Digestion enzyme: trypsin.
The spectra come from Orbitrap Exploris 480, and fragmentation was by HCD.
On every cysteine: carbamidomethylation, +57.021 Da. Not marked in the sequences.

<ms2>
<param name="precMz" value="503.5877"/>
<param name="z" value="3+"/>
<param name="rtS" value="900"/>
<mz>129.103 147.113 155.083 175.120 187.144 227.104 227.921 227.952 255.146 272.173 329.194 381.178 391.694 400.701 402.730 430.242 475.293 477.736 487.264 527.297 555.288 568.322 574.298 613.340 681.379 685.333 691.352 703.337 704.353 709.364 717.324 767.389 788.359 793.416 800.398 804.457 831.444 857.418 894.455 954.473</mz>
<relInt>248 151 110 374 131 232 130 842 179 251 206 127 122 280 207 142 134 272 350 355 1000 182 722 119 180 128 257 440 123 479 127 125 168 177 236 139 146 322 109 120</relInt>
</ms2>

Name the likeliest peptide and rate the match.
RATPEPGPESGSAPR
Confidence in the match: very high, 99%

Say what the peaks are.
b5 at 555.29, y6 at 574.30, b7 at 709.36, y7 at 703.34, y1 at 175.12, a5 at 527.30, y5 at 487.26, y9 at 857.42, y8(2+) at 400.70, y10(2+) at 477.74, b7-18 at 691.35, y2 at 272.17, y8 at 800.40, int. PE at 227.10, b3 at 329.19, y2-17 at 255.15, y4 at 430.24, y7-18 at 685.33, int. PEPG at 381.18, y8-18(2+) at 391.69, y10 at 954.47, int. PG at 155.08

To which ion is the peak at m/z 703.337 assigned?
The peak at m/z 703.337 is the ion y7, which here means the last 7 residues (ESGSAPR), charge 1+.

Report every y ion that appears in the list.
y1, y2, y4, y5, y6, y7, y8, y9 and y10.

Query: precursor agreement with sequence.
m/z calculated: 503.5866. Resulting error: +2.2 ppm.